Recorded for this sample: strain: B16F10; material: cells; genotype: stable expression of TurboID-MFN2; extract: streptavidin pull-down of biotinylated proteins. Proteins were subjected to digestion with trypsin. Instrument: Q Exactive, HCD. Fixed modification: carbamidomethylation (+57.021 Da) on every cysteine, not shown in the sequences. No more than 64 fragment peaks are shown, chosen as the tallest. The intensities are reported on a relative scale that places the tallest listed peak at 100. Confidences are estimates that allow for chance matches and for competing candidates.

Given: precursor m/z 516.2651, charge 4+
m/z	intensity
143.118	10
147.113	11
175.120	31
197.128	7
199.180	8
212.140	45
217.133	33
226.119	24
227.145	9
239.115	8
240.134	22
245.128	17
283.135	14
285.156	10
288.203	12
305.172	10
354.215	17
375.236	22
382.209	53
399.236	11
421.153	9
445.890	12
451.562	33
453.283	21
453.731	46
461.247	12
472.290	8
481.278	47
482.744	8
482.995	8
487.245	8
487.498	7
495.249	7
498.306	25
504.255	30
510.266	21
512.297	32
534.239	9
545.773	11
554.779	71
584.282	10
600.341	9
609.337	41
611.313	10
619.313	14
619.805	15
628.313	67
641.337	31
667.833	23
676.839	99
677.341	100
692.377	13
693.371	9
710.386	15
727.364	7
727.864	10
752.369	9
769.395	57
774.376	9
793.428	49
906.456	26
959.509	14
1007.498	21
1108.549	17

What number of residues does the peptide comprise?
Length: 18 residues.

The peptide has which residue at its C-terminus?
R, that is, arginine.

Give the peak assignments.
{"175.12": "y1", "288.20": "y2", "375.24": "y3", "512.30": "y4", "641.34": "y5", "769.40": "y6", "906.46": "y7", "453.73": "y7^2", "1007.50": "y8", "504.26": "y8^2", "1108.55": "y9", "554.78": "y9^2", "628.31": "y10^2", "676.84": "y11^2", "451.56": "y11^3", "727.36": "y12^2", "197.13": "b2", "382.21": "b4", "481.28": "b5", "609.34": "b6", "710.39": "b7", "752.37": "y6-17", "495.25": "y8-18^2", "545.77": "y9-18^2", "619.31": "y10-18^2", "619.81": "y10-17^2", "667.83": "y11-18^2", "692.38": "b7-18", "354.22": "a4", "453.28": "a5", "217.13": "internal-PF-28", "226.12": "internal-PQ", "239.12": "internal-TH", "245.13": "internal-PF", "285.16": "internal-QGV", "510.27": "internal-PQGVQ", "584.28": "internal-PFTTH", "611.31": "internal-PQGVQT", "677.34": "y11^2 iso1", "727.86": "y12^2 iso1"}

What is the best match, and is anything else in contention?
VPQGVQTPFTTHQEHSIR, 0.95

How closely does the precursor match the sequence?
The expected m/z is 516.2671, making the error -3.8 ppm.